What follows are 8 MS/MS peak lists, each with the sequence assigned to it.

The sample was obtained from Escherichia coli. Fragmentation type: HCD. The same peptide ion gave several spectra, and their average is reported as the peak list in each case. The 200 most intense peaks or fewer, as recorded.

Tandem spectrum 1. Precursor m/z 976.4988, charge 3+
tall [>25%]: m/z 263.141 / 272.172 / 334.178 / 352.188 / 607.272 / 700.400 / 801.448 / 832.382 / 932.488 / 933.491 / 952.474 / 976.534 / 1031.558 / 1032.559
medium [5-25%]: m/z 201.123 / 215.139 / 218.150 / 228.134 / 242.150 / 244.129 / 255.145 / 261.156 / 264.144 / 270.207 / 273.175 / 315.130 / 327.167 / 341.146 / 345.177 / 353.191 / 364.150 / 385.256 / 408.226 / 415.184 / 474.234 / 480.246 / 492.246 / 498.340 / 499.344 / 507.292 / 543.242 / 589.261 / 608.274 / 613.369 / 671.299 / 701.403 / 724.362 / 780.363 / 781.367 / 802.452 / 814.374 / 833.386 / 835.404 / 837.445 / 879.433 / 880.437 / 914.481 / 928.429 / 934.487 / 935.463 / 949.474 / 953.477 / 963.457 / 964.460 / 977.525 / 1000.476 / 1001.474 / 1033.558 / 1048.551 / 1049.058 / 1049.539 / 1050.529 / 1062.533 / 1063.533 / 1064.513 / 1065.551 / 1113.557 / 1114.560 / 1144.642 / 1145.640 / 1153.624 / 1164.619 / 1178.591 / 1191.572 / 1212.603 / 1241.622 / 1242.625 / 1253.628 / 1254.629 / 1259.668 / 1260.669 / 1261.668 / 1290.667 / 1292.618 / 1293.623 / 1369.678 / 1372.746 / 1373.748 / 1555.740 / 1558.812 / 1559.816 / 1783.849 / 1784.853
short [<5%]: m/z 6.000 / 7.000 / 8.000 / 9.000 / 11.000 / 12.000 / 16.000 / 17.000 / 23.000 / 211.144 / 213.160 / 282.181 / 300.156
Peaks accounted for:
y2 +PR: 272.172
y3 +L: 385.256
y4 +I: 498.340
y5 +D: 613.369
y6 +S: 700.400
y7 +T: 801.448
y8 +M: 932.488
y9 +V: 1031.558
y10 +L: 1144.642
y11 +D: 1259.668
y12 +L: 1372.746
y14 +GE: 1558.812
y19²⁺: 1048.551
b3 +SGV: 244.129
b4 +T: 345.177
b5 +F: 492.246
b6 +D: 607.272
b8 +PQ: 832.382
b10 +PA: 1000.476
b11 +L: 1113.557
b12 +Q: 1241.622
b13 +Q: 1369.678
b15 +GE: 1555.740
b17 +LD: 1783.849
y2-NH3: 255.145
y8-H2O: 914.481
b4-H2O: 327.167
b5-H2O: 474.234
b6-H2O: 589.261
b8-H2O: 814.374
internal VT: 201.123
internal LP: 211.144
internal LV: 213.160
internal LQ: 242.150
internal PAL: 282.181
internal GEL: 300.156
internal QGE: 315.130
internal DPQ: 341.146
internal TFD: 364.150
internal GELD: 415.184
internal PQPAL: 507.292
y2 isotope: 273.175
y4 isotope: 499.344
b6 isotope: 608.274
y6 isotope: 701.403
y7 isotope: 802.452
b8 isotope: 833.386
y8 isotope: 933.491
y8 2nd isotope: 934.487
b10 isotope: 1001.474
y9 isotope: 1032.559
y9 2nd isotope: 1033.558
y19²⁺ isotope: 1049.058
b11 isotope: 1114.560
y10 isotope: 1145.640
b12 isotope: 1242.625
y11 isotope: 1260.669
y11 2nd isotope: 1261.668
y12 isotope: 1373.748
y14 isotope: 1559.816
b17 isotope: 1784.853
Proposed sequence: SGVTFDPQPALQQGELDLVMTSDILPR - 0.99
Modified residues: none | Species: Escherichia coli

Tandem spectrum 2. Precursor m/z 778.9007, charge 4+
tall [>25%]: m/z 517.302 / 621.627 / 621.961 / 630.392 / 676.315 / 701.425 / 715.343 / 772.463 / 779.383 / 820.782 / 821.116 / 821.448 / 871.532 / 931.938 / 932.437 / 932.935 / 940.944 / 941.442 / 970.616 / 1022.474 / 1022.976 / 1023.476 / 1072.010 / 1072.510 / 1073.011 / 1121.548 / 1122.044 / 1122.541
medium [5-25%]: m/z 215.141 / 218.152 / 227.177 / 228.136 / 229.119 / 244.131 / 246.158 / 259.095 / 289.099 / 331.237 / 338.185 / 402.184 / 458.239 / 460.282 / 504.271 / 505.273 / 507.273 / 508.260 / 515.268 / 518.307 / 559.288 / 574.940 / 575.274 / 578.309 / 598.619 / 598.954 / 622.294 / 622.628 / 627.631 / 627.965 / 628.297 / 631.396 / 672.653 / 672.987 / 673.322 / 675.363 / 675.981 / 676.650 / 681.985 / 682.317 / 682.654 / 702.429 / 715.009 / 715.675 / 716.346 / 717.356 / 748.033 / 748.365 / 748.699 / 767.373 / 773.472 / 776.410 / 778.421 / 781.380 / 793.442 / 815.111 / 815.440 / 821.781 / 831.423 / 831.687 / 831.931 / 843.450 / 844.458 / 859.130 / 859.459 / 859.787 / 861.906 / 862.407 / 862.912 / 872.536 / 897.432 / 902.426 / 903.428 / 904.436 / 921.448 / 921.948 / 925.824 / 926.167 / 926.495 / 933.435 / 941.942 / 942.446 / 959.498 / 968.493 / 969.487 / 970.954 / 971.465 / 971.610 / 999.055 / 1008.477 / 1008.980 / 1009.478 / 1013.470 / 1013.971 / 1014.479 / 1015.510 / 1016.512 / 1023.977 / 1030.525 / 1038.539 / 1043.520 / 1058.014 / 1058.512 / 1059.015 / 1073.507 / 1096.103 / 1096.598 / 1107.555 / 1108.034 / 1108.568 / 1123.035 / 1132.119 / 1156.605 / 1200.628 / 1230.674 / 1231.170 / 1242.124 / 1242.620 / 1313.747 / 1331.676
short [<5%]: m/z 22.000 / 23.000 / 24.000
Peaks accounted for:
y2 +AK: 218.152
y3 +L: 331.237
y4 +E: 460.282
y5 +G: 517.302
y6 +L: 630.392
y7 +A: 701.425
y8 +A: 772.463
y9 +V: 871.532
b14²⁺: 861.906
b14³⁺: 574.940
b15²⁺ +A: 897.432
b15³⁺: 598.619
b16²⁺ +S: 940.944
b16³⁺: 627.631
b17²⁺ +Y: 1022.474
b17³⁺: 681.985
b18²⁺ +V: 1072.010
b18³⁺: 715.009
b19²⁺ +V: 1121.548
b19³⁺: 748.033
b22²⁺ +VAA: 1242.124
b16-H2O²⁺: 931.938
b17-H2O²⁺: 1013.470
internal NL: 228.136
internal EV: 229.119
y5 isotope: 518.307
b14³⁺ isotope: 575.274
b15³⁺ isotope: 598.954
b16³⁺ isotope: 627.965
b16³⁺ 2nd isotope: 628.297
y6 isotope: 631.396
b17³⁺ isotope: 682.317
b17³⁺ 2nd isotope: 682.654
y7 isotope: 702.429
b18³⁺ isotope: 715.343
b18³⁺ 2nd isotope: 715.675
b19³⁺ isotope: 748.365
b19³⁺ 2nd isotope: 748.699
y8 isotope: 773.472
b14²⁺ isotope: 862.407
b14²⁺ 2nd isotope: 862.912
y9 isotope: 872.536
b16-H2O²⁺ isotope: 932.437
b16-H2O²⁺ 2nd isotope: 932.935
b16-H2O²⁺ 3rd isotope: 933.435
b16²⁺ isotope: 941.442
b16²⁺ 2nd isotope: 941.942
b16²⁺ 3rd isotope: 942.446
b17-H2O²⁺ isotope: 1013.971
b17-H2O²⁺ 2nd isotope: 1014.479
b17²⁺ isotope: 1022.976
b17²⁺ 2nd isotope: 1023.476
b17²⁺ 3rd isotope: 1023.977
b18²⁺ isotope: 1072.510
b18²⁺ 2nd isotope: 1073.011
b18²⁺ 3rd isotope: 1073.507
b19²⁺ isotope: 1122.044
b19²⁺ 2nd isotope: 1122.541
b19²⁺ 3rd isotope: 1123.035
b22²⁺ isotope: 1242.620
Proposed sequence: SDSRENLRHHFEVDASYVVVAALGELAK - 0.90
Modified residues: none | Species: Escherichia coli

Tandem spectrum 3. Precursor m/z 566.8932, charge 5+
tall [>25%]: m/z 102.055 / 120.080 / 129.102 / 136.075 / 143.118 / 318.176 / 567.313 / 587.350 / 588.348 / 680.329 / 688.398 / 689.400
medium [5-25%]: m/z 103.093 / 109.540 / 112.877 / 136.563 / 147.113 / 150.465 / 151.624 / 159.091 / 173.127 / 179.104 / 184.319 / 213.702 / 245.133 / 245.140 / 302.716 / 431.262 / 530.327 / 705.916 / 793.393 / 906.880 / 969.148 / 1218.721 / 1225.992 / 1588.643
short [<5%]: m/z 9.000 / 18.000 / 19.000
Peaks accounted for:
y1 +K: 147.113
y3 +NG: 318.176
y4 +I: 431.262
y5 +V: 530.327
y6 +G: 587.350
y7 +T: 688.398
b5: 680.329
y1-H2O: 129.102
imm. E: 102.055
imm. Y: 136.075
imm. W: 159.091
y6 isotope: 588.348
y7 isotope: 689.400
Proposed sequence: RHEAWITLEKAYEDAETVTGVINGK - 0.90
Modified residues: none | Species: Escherichia coli

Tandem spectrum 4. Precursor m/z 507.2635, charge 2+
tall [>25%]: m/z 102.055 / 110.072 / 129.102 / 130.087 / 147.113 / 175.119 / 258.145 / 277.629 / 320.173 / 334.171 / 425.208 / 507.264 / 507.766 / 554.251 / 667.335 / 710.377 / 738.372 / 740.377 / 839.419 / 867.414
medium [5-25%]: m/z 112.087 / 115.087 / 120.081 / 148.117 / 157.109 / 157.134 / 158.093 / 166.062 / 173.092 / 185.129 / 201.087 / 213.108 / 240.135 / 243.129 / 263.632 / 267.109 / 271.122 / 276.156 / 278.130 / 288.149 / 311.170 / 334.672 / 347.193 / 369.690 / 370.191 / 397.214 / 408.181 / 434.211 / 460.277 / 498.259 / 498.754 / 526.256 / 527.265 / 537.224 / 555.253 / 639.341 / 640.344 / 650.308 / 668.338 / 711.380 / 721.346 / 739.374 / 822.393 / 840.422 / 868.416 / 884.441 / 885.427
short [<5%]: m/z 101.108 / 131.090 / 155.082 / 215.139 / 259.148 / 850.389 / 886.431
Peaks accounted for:
y1 +K: 147.113
y2 +E: 276.156
y3 +A: 347.193
y4 +L: 460.277
b2 +RM: 288.149
b3 +H: 425.208
b4 +E: 554.251
b4²⁺: 277.629
b5 +L: 667.335
b5²⁺: 334.171
b6 +A: 738.372
b6²⁺: 369.690
b7 +E: 867.414
b7²⁺: 434.211
y1-H2O: 129.102
y1-NH3: 130.087
y2-H2O: 258.145
b2-NH3: 271.122
b3-NH3: 408.181
b4-NH3: 537.224
b5-NH3: 650.308
b6-NH3: 721.346
b7-NH3: 850.389
a3: 397.214
a4: 526.256
a5: 639.341
a6: 710.377
a7: 839.419
precursor-H2O²⁺: 498.259
precursor-NH3²⁺: 498.754
precursor²⁺: 507.264
internal LA-CO: 157.134
internal AE-CO: 173.092
internal LA: 185.129
internal AE: 201.087
internal HE: 267.109
imm. K: 101.108
imm. E: 102.055
imm. H: 110.072
imm. R-NH3: 112.087
y1-NH3 isotope: 131.090
y1 isotope: 148.117
y2-H2O isotope: 259.148
b4²⁺ isotope: 278.130
b5²⁺ isotope: 334.672
b6²⁺ isotope: 370.191
precursor²⁺ isotope: 507.766
b4 isotope: 555.253
a5 isotope: 640.344
b5 isotope: 668.338
a6 isotope: 711.380
b6 isotope: 739.374
a7 isotope: 840.422
b7 isotope: 868.416
Proposed sequence: RMHELAEK - 0.99
Modified residues: none | Species: Escherichia coli

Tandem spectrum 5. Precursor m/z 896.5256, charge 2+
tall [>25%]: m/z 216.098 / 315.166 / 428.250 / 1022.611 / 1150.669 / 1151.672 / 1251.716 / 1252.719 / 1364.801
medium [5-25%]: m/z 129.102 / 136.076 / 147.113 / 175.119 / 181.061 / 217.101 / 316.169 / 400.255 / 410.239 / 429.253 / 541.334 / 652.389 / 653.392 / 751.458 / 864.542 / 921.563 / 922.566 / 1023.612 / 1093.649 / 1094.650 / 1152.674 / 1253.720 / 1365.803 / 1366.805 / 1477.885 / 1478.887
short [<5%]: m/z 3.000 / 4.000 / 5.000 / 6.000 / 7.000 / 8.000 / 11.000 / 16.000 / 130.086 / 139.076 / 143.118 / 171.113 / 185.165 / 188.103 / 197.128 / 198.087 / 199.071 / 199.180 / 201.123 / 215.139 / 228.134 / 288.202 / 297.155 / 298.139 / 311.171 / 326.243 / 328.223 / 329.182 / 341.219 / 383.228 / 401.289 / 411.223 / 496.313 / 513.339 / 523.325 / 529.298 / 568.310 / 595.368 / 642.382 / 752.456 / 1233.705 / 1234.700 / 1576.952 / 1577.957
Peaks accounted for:
y1 +R: 175.119
y2 +L: 288.202
y3 +L: 401.289
y5 +GH: 595.368
y6 +G: 652.389
y7 +V: 751.458
y8 +L: 864.542
y9 +G: 921.563
y10 +T: 1022.611
y11 +A: 1093.649
y12 +G: 1150.669
y13 +T: 1251.716
y14 +I: 1364.801
y15 +L: 1477.885
y16 +V: 1576.952
b2 +SQ: 216.098
b3 +V: 315.166
b4 +L: 428.250
b5 +I: 541.334
b6 +T: 642.382
y13-H2O: 1233.705
y13-NH3: 1234.700
b2-H2O: 198.087
b2-NH3: 199.071
b3-H2O: 297.155
b3-NH3: 298.139
b4-H2O: 410.239
b4-NH3: 411.223
b5-H2O: 523.325
a2: 188.103
a4: 400.255
a5: 513.339
internal GL-CO: 143.118
internal GL: 171.113
internal IT-H2O: 197.128
internal IT: 215.139
internal QV: 228.134
internal VLI: 326.243
internal LIT: 328.223
internal QVL: 341.219
b2 isotope: 217.101
b3 isotope: 316.169
b4 isotope: 429.253
y6 isotope: 653.392
y7 isotope: 752.456
y9 isotope: 922.566
y10 isotope: 1023.612
y11 isotope: 1094.650
y12 isotope: 1151.672
y12 2nd isotope: 1152.674
y13 isotope: 1252.719
y13 2nd isotope: 1253.720
y14 isotope: 1365.803
y14 2nd isotope: 1366.805
y15 isotope: 1478.887
y16 isotope: 1577.957
Proposed sequence: SQVLITGATGLVGGHLLR - 0.99
Modified residues: none | Species: Escherichia coli

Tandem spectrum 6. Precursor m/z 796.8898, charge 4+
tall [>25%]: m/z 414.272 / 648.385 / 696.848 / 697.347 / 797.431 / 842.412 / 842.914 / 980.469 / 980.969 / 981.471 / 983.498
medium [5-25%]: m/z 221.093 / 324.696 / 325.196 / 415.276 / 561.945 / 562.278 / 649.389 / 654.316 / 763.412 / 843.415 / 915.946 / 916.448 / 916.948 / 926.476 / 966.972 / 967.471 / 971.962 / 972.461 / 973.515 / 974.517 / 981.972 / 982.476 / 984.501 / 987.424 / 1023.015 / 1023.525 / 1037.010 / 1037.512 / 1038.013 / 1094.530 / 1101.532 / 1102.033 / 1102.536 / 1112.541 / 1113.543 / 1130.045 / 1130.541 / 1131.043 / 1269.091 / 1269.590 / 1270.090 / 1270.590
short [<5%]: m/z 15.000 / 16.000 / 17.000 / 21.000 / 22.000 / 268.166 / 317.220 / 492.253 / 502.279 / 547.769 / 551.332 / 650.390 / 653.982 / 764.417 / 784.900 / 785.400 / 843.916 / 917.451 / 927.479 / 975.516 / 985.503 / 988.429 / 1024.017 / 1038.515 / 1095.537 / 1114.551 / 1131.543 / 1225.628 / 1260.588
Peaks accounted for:
y3 +GIK: 317.220
y4 +P: 414.272
y5 +H: 551.332
y6 +P: 648.385
y6²⁺: 324.696
y7 +D: 763.412
y8 +Y: 926.476
y9 +G: 983.498
y9²⁺: 492.253
y10 +E: 1112.541
y11 +I: 1225.628
b8: 973.515
b12²⁺: 784.900
b13²⁺ +D: 842.412
b13³⁺: 561.945
b14²⁺ +F: 915.946
b15²⁺ +E: 980.469
b15³⁺: 653.982
b16²⁺ +I: 1037.010
b17²⁺ +E: 1101.532
b18²⁺ +G: 1130.045
b20²⁺ +YD: 1269.091
y10-H2O: 1094.530
y10-H2O²⁺: 547.769
b15-NH3²⁺: 971.962
internal GY: 221.093
internal PGI: 268.166
internal PHPGI: 502.279
y6²⁺ isotope: 325.196
y4 isotope: 415.276
b13³⁺ isotope: 562.278
y6 isotope: 649.389
y6 2nd isotope: 650.390
b15³⁺ isotope: 654.316
y7 isotope: 764.417
b12²⁺ isotope: 785.400
b13²⁺ isotope: 842.914
b13²⁺ 2nd isotope: 843.415
b13²⁺ 3rd isotope: 843.916
b14²⁺ isotope: 916.448
b14²⁺ 2nd isotope: 916.948
b14²⁺ 3rd isotope: 917.451
y8 isotope: 927.479
b15-NH3²⁺ isotope: 972.461
b8 isotope: 974.517
b8 2nd isotope: 975.516
b15²⁺ isotope: 980.969
b15²⁺ 2nd isotope: 981.471
b15²⁺ 3rd isotope: 981.972
y9 isotope: 984.501
y9 2nd isotope: 985.503
b16²⁺ isotope: 1037.512
b16²⁺ 2nd isotope: 1038.013
b16²⁺ 3rd isotope: 1038.515
y10-H2O isotope: 1095.537
b17²⁺ isotope: 1102.033
b17²⁺ 2nd isotope: 1102.536
y10 isotope: 1113.543
y10 2nd isotope: 1114.551
b18²⁺ isotope: 1130.541
b18²⁺ 2nd isotope: 1131.043
b18²⁺ 3rd isotope: 1131.543
b20²⁺ isotope: 1269.590
b20²⁺ 2nd isotope: 1270.090
b20²⁺ 3rd isotope: 1270.590
Proposed sequence: RKPESIFDYRFEDFEIEGYDPHPGIK - 0.99
Modified residues: none | Species: Escherichia coli

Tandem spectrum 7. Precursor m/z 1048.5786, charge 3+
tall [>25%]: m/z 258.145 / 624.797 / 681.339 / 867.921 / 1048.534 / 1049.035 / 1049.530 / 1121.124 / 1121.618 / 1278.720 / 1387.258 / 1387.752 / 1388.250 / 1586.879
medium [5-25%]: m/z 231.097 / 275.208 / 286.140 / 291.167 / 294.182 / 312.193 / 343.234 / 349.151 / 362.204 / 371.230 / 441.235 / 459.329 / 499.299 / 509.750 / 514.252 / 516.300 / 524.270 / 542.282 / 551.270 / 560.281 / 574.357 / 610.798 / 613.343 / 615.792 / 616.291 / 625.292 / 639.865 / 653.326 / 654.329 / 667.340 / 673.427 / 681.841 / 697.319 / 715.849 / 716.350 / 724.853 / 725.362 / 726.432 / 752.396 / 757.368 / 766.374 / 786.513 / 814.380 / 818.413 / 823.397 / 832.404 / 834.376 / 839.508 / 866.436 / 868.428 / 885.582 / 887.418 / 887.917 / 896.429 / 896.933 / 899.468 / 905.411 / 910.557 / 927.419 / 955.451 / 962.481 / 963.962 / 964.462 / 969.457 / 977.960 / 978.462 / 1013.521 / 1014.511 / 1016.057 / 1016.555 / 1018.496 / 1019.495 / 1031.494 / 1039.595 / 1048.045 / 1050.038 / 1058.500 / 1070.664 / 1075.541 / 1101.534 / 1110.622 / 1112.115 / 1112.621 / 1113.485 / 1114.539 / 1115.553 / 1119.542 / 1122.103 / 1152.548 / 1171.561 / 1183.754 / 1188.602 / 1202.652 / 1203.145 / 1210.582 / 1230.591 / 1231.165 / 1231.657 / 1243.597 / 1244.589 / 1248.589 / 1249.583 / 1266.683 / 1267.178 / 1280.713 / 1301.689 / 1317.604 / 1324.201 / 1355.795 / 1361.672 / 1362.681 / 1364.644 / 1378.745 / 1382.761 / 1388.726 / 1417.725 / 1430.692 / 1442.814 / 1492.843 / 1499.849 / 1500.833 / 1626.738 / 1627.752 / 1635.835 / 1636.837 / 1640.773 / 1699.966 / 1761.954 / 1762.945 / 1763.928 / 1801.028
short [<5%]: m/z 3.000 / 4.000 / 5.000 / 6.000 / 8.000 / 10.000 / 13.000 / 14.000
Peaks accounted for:
y4: 499.299
y5 +N: 613.343
y6 +I: 726.432
y7 +I: 839.508
y8 +A: 910.557
y9 +E: 1039.595
y10 +A: 1110.622
y12 +PA: 1278.720
y12²⁺: 639.865
y14 +TL: 1492.843
y17 +PGD: 1761.954
y26²⁺: 1387.258
b3 +SLG: 258.145
b4 +I: 371.230
y26-NH3²⁺: 1378.745
a4: 343.234
y26²⁺ isotope: 1387.752
y26²⁺ 2nd isotope: 1388.250
y17 isotope: 1762.945
y17 2nd isotope: 1763.928
Proposed sequence: SLGIPVIVTDHHLPGDTLPAAEAIINPNLR - 0.90
Modified residues: none | Species: Escherichia coli

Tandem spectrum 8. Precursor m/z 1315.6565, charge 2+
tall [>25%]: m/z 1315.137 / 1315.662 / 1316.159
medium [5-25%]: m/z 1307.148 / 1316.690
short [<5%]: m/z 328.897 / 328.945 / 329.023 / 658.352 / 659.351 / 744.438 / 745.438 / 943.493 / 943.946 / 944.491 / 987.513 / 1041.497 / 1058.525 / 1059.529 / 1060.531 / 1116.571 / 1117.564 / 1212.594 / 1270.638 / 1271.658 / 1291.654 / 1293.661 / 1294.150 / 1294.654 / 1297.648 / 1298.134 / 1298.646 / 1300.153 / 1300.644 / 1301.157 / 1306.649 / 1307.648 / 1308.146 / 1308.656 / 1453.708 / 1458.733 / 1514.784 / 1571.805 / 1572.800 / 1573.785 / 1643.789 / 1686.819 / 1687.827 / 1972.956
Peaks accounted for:
y7: 744.438
y9 +NE: 987.513
y10 +E: 1116.571
y17: 1972.956
b6: 658.352
b8 +WV: 943.493
b9 +D: 1058.525
b11 +IV: 1270.638
b13 +N[Deamidated]E: 1514.784
b14 +E: 1643.789
b16²⁺ +NE: 943.946
b9-NH3: 1041.497
precursor-H2O²⁺: 1306.649
precursor²⁺: 1315.662
b6 isotope: 659.351
y7 isotope: 745.438
b8 isotope: 944.491
b9 isotope: 1059.529
b9 2nd isotope: 1060.531
y10 isotope: 1117.564
b11 isotope: 1271.658
precursor-H2O²⁺ isotope: 1307.148
precursor-H2O²⁺ 2nd isotope: 1307.648
precursor-H2O²⁺ 3rd isotope: 1308.146
precursor²⁺ isotope: 1316.159
Proposed sequence: RLASTEWVDIVN[Deamidated]EENEVIAQASR - 0.90
Modified residues: deamidation on N12 | Species: Escherichia coli